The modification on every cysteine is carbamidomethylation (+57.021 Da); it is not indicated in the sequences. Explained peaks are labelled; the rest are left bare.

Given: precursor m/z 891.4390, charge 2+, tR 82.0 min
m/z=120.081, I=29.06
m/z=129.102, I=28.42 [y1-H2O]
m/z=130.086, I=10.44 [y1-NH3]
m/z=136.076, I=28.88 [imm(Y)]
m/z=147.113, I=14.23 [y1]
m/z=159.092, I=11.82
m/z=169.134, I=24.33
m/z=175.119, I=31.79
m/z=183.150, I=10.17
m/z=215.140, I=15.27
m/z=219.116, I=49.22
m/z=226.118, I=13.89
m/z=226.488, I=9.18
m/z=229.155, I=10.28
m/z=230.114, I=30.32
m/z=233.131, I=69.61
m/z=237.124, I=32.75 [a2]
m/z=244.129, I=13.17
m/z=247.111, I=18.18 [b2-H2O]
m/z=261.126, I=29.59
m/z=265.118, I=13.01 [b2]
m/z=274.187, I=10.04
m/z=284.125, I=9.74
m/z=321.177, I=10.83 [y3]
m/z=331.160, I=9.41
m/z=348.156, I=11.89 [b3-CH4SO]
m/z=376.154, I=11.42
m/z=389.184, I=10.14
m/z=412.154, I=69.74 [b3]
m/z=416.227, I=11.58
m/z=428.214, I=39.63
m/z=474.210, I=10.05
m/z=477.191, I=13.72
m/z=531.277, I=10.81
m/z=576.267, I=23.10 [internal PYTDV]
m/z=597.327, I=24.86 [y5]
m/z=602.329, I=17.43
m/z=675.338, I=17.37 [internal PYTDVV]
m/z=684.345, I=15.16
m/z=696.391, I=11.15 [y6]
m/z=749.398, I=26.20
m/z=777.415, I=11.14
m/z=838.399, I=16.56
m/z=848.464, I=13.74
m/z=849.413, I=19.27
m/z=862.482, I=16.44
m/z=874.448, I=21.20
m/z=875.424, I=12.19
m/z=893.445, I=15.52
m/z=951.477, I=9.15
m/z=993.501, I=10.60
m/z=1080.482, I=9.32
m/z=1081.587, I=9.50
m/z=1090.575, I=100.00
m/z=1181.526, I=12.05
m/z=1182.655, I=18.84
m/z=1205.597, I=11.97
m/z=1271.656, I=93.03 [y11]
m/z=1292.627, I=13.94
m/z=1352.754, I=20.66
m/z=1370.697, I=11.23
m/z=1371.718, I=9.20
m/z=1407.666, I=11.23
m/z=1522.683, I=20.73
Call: TYM[Oxidation]VPYTDVVYLSSK, 0.99
Modified residues: oxidation on M3
Monoisotopic mass: 1780.8593 Da
Error: +2.3 ppm
Intensity explained: 30%
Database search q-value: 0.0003
Protein match: 1-phosphatidylinositol 4-kinase (lsb6, A0ABP0BAZ4)
Location: 253-267
Probably mixed in: M[Oxidation]IDDSDPMLFAQEVR [z=2] - 175.119 [y1], 261.126 [b2], 274.187 [y2], 376.154 [b3], 602.329 [y5], 749.398 [y6], 862.482 [y7], 1090.575 [y9], 1205.597 [y10], 1292.627 [y11], 1407.666 [y12], 1522.683 [y13]

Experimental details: Sample source (organism): Sporothrix sp. For digestion, trypsin was used. The fragmentation method was HCD, and the measurements were made on Orbitrap Exploris 480.